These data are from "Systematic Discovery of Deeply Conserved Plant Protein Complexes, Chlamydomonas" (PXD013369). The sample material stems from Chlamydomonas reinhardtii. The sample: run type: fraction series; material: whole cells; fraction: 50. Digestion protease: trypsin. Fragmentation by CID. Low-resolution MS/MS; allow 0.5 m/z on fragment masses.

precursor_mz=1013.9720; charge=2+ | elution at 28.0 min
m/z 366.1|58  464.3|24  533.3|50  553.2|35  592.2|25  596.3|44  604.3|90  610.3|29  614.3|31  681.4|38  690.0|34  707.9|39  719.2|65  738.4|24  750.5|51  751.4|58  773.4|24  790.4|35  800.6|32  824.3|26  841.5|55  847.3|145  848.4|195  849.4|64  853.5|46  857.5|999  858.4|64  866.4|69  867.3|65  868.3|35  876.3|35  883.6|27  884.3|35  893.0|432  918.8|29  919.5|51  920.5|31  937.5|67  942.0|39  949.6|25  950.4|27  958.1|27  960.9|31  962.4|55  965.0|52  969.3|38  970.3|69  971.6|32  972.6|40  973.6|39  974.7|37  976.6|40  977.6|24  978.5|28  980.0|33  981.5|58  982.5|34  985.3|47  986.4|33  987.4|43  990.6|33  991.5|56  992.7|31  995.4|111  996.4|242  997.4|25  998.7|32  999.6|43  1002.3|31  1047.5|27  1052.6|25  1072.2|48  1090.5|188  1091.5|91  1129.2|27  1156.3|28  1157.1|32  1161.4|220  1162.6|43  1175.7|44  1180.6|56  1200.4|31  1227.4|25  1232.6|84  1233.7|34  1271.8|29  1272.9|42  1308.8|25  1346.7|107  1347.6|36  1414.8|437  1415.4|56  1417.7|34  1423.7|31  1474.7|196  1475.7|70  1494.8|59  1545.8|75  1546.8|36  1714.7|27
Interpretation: EIAPAAGANAAAGDGADAGTEAR (confidence 0.99)
Mods: none; Chemical formula: C81H131N27O34; Explained intensity: 54%; Bond coverage: 15 of 22; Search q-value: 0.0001; Protein: BTB domain-containing protein (CHLRE_14g614500v5, A0A2K3CXK9); Protein positions: 222-244; Taxon: Chlamydomonas reinhardtii; Measured neutral mass: 2025.929 Da
Explained peaks: {"533.3": "y5", "604.3": "y6", "790.4": "y8", "847.3": "y9", "962.4": "y10", "1090.5": "y12", "1161.4": "y13", "1232.6": "y14", "1346.7": "y15", "1417.7": "y16", "1474.7": "y17", "1545.8": "y18", "857.5": "y20^2+", "893.0": "y21^2+", "610.3": "b7", "681.4": "b8", "866.4": "b10", "937.5": "b11", "1180.6": "b14", "1308.8": "b16", "1423.7": "b17", "1494.8": "b18", "464.3": "b5-18", "848.4": "b10-18", "919.5": "b11-18", "990.6": "b12-18", "991.5": "b12-17", "1047.5": "b13-18", "1091.5": "y12 isotope", "1233.7": "y14 isotope", "1347.6": "y15 isotope", "1475.7": "y17 isotope", "1546.8": "y18 isotope"}